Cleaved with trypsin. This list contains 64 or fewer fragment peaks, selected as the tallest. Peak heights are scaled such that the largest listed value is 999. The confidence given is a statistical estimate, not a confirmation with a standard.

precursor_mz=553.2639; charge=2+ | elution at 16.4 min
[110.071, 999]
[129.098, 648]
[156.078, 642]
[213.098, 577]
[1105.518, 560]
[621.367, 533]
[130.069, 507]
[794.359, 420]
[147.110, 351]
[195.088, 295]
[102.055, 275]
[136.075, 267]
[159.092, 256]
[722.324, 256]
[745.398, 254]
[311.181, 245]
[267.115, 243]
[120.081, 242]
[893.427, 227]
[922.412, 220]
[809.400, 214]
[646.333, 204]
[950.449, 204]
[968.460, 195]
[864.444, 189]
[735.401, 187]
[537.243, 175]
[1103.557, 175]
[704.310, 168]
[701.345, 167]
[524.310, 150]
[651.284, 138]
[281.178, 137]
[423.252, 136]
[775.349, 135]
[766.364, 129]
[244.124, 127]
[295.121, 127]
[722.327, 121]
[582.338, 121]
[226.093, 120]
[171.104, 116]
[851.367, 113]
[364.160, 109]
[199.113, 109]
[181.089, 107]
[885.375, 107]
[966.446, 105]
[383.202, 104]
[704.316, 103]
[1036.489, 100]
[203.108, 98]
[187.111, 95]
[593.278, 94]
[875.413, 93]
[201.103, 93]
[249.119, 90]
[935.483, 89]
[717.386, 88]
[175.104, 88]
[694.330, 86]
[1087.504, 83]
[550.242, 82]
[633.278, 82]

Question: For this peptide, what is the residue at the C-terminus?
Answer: Residue: histidine (H).

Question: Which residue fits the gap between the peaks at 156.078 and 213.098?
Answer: Observed 57.020, residue mass 57.021, matched to glycine (G).

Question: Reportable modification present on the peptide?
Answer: No modifications to list.

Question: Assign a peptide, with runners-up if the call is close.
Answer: HGLNDWAVGH
Estimated probability: 0.99

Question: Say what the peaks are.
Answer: 156.078 y1 | 213.098 y2 | 383.202 y4 | 968.460 y9 | 195.088 b2 | 537.243 b5 | 794.359 b7 | 893.427 b8 | 950.449 b9 | 875.413 b8-H2O | 766.364 a7 | 1105.518 prec | 110.071 imm(H) | 159.092 imm(W)
Looks chimeric with: APEHWTAENPTLYK, 3+, precursor 552.94. Ions: 524.310 y4 | 722.327 b6 | 735.401 y6 | 864.444 y7 | 922.412 b8 | 935.483 y8